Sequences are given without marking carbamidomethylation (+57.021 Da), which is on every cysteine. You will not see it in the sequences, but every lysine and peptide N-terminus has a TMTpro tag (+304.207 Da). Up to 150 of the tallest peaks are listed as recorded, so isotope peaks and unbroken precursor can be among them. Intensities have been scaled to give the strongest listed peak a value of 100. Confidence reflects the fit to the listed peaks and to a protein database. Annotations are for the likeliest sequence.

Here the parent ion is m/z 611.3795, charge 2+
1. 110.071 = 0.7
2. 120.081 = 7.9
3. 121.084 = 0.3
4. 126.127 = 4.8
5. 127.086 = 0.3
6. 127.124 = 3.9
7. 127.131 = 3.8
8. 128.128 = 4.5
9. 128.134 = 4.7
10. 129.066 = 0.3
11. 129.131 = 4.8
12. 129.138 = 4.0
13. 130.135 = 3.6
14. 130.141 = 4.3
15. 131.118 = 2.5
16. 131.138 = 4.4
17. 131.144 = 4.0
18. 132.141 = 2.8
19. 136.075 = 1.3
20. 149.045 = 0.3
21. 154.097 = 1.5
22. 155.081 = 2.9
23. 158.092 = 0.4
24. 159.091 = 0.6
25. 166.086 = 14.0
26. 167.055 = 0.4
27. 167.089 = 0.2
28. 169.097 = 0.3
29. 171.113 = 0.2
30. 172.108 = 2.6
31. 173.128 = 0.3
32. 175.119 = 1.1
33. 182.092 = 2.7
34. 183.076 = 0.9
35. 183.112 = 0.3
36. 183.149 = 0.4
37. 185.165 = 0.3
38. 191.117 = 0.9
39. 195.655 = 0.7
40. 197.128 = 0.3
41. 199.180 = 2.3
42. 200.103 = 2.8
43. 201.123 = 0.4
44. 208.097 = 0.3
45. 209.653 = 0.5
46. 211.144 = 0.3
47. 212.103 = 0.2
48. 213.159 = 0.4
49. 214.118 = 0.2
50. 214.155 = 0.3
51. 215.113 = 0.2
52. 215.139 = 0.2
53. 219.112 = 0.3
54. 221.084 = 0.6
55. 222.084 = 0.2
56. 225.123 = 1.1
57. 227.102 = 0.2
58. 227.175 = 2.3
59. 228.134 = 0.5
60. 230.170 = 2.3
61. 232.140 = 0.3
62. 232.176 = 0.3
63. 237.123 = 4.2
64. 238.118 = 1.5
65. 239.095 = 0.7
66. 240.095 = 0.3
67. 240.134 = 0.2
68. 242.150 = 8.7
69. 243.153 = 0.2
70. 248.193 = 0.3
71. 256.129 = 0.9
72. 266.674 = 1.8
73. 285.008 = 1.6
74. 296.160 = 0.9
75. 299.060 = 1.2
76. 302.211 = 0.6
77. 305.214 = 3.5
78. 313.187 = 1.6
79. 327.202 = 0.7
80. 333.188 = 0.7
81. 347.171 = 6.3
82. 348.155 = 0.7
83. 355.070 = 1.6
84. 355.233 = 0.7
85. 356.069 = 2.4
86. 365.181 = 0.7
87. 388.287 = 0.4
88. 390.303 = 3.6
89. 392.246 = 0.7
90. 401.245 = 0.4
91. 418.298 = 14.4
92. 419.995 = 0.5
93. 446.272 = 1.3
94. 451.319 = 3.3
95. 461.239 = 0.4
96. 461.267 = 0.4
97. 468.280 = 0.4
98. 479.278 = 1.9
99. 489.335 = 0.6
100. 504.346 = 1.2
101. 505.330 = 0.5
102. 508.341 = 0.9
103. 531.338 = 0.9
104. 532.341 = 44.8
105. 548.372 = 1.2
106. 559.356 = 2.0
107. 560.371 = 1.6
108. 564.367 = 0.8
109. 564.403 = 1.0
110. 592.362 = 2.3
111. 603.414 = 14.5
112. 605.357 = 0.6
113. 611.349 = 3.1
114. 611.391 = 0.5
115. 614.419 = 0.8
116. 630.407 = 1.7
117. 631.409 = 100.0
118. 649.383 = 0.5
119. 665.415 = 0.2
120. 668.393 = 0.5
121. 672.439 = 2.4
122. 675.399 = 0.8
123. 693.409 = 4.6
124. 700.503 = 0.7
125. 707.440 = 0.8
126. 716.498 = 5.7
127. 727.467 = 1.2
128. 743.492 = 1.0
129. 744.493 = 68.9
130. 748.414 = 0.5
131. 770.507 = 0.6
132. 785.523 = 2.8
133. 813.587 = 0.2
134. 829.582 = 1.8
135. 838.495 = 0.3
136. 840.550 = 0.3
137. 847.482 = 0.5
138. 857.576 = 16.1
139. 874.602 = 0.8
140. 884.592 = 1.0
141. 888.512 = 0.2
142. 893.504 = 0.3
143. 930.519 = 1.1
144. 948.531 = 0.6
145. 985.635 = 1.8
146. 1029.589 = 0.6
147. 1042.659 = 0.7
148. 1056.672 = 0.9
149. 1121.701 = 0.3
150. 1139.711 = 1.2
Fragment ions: y1 +F (166.086); y2 +A (237.123); y3 +Q (365.181); b1 +I (418.298); b2 +N (532.341); b3 +V (631.409); b4 +L (744.493); b5 +L (857.576); b6 +Q (985.635); b7 +A (1056.672); y2-H2O (219.112); y3-H2O (347.171); y3-NH3 (348.155); y4-NH3 (461.239); b4-NH3 (727.467); b5-NH3 (840.550); a1 (390.303); a2 (504.346); a3 (603.414); a4 (716.498); a5 (829.582); int QA-CO (172.108); int VL-CO (185.165); int LL-CO (199.180); int QA (200.103); int VL (213.159); int NV (214.118); int LQ-CO (214.155); int LL (227.175); int LQ (242.150); int LQA (313.187); int NVL (327.202); int LLQ (355.233); immonium F (120.081); intact tag (305.214); reporter (126.127); reporter (127.124); reporter (127.131); reporter (128.128); reporter (128.134); reporter (129.131); reporter (129.138); reporter (130.135); reporter (130.141); reporter (131.138); reporter (131.144); reporter (132.141); immonium F iso1 (121.084); y1 iso1 (167.089); int LQ iso1 (243.153)
Best match: INVLLQAF (confidence 0.99)
Chemical formula: C52[13C]7H97N11[15N]2O14
Precursor error: -0.7 ppm
Intensity explained: 81%
Taxon: Mus musculus
Measured neutral mass: 1220.744 Da
Peptide ends: one end was not made by the enzyme
Order taken from the database: none

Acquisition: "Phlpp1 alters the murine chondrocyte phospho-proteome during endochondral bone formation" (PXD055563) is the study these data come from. This sample is of Mus musculus origin. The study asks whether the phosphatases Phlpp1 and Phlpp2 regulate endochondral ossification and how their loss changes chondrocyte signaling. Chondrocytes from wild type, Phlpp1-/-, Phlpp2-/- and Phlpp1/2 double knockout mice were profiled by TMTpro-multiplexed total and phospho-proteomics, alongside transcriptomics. Experimental condition: material: chondrocytes; extract: total protein (unenriched); fraction: 12. Peptides were produced with trypsin as the protease. Acquisition instrument: Orbitrap Fusion Lumos.